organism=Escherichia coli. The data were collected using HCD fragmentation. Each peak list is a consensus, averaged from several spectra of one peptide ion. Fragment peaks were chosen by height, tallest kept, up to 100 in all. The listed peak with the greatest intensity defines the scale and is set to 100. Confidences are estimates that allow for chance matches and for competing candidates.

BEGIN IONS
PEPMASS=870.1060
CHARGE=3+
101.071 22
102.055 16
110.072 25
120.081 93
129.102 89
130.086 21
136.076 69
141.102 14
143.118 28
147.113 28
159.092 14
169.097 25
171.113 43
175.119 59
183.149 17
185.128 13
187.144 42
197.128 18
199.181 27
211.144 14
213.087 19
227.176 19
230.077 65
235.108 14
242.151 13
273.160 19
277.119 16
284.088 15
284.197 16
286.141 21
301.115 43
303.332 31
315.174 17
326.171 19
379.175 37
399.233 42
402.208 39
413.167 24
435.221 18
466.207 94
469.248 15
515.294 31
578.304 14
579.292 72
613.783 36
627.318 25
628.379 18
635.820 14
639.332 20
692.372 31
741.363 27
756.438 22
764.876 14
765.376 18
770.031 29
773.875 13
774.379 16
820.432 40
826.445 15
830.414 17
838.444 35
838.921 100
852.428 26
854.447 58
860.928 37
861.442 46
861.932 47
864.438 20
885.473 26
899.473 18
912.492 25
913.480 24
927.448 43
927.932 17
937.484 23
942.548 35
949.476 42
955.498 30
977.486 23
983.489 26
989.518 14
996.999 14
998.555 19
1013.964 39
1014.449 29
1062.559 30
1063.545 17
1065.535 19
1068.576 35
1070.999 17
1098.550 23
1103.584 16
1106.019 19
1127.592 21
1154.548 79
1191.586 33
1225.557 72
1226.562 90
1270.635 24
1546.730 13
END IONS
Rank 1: NRENLNITLSDFELEQIISGM[Oxidation]R
Match probability: 99%
Competing matches: none in contention
Molecular formula: C110H182N32O39S
Bonds covered: 17 of 21
Ion assignments: 101.071 imm Q, 102.055 imm E, 120.081 imm F, 136.076 b2^2, 175.119 y1, 315.174 y3-CH4SO, 379.175 y3, 402.208 y7-NH3^2, 466.207 y4, 469.248 b8-H2O^2, 515.294 y5-CH4SO, 578.304 b10^2, 579.292 y5, 627.318 b5, 628.379 y6-CH4SO, 635.820 b11^2, 692.372 y6, 741.363 b6, 756.438 y7-CH4SO, 764.876 b13-H2O^2, 765.376 b13-H2O^2 M+1, 773.875 b13^2, 774.379 b13^2 M+1, 820.432 y7, 826.445 a7, 830.414 b14^2, 854.447 b7, 864.438 precursor-NH3^3, 885.473 y8-CH4SO, 937.484 b8-H2O, 949.476 y8, 955.498 b8, 998.555 y9-CH4SO, 1062.559 y9, 1063.545 b18-NH3^2, 1068.576 b9, 1127.592 y10-CH4SO, 1191.586 y10, 1270.635 b11, 1546.730 b13